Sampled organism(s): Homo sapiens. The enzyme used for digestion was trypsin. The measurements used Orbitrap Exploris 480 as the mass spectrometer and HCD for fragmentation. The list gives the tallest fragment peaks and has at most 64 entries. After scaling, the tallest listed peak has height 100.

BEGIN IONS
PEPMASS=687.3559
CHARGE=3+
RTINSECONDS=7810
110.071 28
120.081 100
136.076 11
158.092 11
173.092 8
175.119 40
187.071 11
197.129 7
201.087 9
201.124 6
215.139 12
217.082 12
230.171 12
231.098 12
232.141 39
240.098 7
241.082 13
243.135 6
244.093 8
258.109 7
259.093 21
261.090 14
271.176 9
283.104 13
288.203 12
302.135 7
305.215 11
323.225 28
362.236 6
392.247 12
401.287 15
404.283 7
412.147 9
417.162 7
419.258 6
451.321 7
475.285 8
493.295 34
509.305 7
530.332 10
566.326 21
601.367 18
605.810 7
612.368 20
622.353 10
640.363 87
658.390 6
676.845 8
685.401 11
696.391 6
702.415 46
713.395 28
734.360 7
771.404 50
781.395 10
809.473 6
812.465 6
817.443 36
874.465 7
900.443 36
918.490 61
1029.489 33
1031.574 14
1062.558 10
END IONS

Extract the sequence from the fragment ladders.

At charge 3+, a precursor m/z of 687.3559 gives a neutral mass of 2059.046 Da.

y ladder, read from the C-terminal end, beginning with water plus a proton (19.018):
y1 175.119: +156.101 = R
y2 288.203: +113.084 = L/I
y3 401.287: +113.084 = L/I
y4 530.332: +129.045 = E
y5 601.367: +71.035 = A
y6 702.415: +101.048 = T
y7 817.443: +115.028 = D
y8 918.490: +101.047 = T
y9 1031.574: +113.084 = L/I
Last y ion to whole peptide (MH+): 1028.48 = an open gap

b ladder from the N-terminus, baseline proton = 1.007:
b1 392.247: +391.240 = S with the terminal +304.21
b2 493.295: +101.048 = T
b3 640.363: +147.068 = F
b4 771.404: +131.041 = M
b5 900.443: +129.039 = E
b6 1029.489: +129.046 = E

Calculated mass 2059.047 Da; matched peptide [TMTpro]-STFMEELTDTAEIIR. The masses do not tell L from I, so that choice is not read from the ladders.

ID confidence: confident
Fragment matches:
120.081  immonium F
640.363  b(3)
918.490  y(8)
771.404  b(4)
702.415  y(6)
175.119  y(1)
900.443  b(5)
817.443  y(7)
493.295  b(2)
1029.489  b(6)
259.093  EE internal
612.368  a(3)
601.367  y(5)
401.287  y(3)
1031.574  y(9)
261.090  ME internal
241.082  EE-H2O internal
392.247  b(1)
288.203  y(2)
215.139  LT internal
217.082  TD internal
231.098  EE-CO internal
305.215  cleaved tag
158.092  y(1)-NH3
530.332  y(4)
622.353  b(3)-H2O
201.087  AE internal
271.176  y(2)-NH3
173.092  TA internal
475.285  b(2)-H2O
197.129  LT-H2O internal
417.162  DTAE internal
302.135  TAE internal
243.135  EL internal